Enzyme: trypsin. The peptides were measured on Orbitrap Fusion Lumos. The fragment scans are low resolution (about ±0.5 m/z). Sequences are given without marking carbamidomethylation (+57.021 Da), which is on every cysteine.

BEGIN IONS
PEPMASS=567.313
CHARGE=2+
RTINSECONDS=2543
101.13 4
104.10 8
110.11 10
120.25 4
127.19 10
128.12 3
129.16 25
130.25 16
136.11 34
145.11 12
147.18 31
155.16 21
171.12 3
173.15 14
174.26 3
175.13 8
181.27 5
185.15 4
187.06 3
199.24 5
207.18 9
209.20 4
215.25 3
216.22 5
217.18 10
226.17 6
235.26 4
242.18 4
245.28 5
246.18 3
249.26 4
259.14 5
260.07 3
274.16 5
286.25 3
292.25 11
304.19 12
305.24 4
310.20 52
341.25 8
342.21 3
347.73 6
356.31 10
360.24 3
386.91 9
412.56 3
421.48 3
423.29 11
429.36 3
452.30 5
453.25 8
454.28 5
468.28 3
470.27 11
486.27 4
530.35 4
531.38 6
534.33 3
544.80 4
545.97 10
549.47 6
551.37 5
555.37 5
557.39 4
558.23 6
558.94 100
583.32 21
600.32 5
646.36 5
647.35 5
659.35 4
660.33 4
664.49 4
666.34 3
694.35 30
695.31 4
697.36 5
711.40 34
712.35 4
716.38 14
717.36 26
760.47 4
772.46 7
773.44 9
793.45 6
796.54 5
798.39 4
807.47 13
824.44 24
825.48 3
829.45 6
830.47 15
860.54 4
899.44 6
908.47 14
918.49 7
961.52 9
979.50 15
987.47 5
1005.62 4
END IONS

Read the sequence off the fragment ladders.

The precursor m/z of 567.313 at charge 2+ translates to a neutral mass of 1132.611 Da.

y series from the C-terminal end, starting value H2O + H+ (19.018):
y1 147.18: +128.16 = K/Q
y2 310.20: +163.02 = Y
y3 423.29: +113.09 = L/I
y4 551.37: +128.08 = K/Q
y5 664.49: +113.12 = L/I
y6 793.45: +128.96 = E
y7 908.47: +115.02 = D
y8 979.50: +71.03 = A
Step from the final y ion to the whole peptide (MH+): 154.12 = maybe G + P; order not shown

Take a proton (1.007) as the start and read the b series from the N-terminus:
b? 155.16: +154.15 = maybe G + P; order not shown
b? 226.17: +71.01 = A
b? 341.25: +115.08 = D
b? 470.27: +129.02 = E
b? 583.32: +113.05 = L/I
b? 711.40: +128.08 = K/Q
b? 824.44: +113.04 = L/I
b? 987.47: +163.03 = Y
How far from the last b ion to MH+ minus water? 128.14 = K/Q

Combined: [154.15 Da]ADEL(K/Q)LY(K/Q). These steps give only the mass of each gap. Each L may be isoleucine.

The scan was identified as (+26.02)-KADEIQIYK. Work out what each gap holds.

154.15 = (+26.02)-K (calculated 154.111)
The whole peptide comes to 1132.613 Da, against 1132.611 measured.

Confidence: probable
Fragment annotation: a_1 (127.19), y_1-H2O (129.16), imm. Y (136.11), y_1 (147.18), b_1 (155.16), b_2-NH3 (209.20), b_2 (226.17), y_2-H2O or b_5++ (292.25), y_2 (310.20), b_3 (341.25), b_6++ (356.31), y_3 (423.29), b_4-H2O (452.30), b_4-NH3 (453.25), b_4 (470.27), y_4-NH3 (534.33), y_4 (551.37), a_5 (555.37), b_5 (583.32), y_5 (664.49), b_6-NH3 (694.35), b_6-NH3 isotope (695.31), b_6 (711.40), b_6 isotope (712.35), y_6 (793.45), b_7-NH3 (807.47), b_7 (824.44), b_7 isotope (825.48), y_7 (908.47), y_8-H2O (961.52), y_8 (979.50), b_8 (987.47)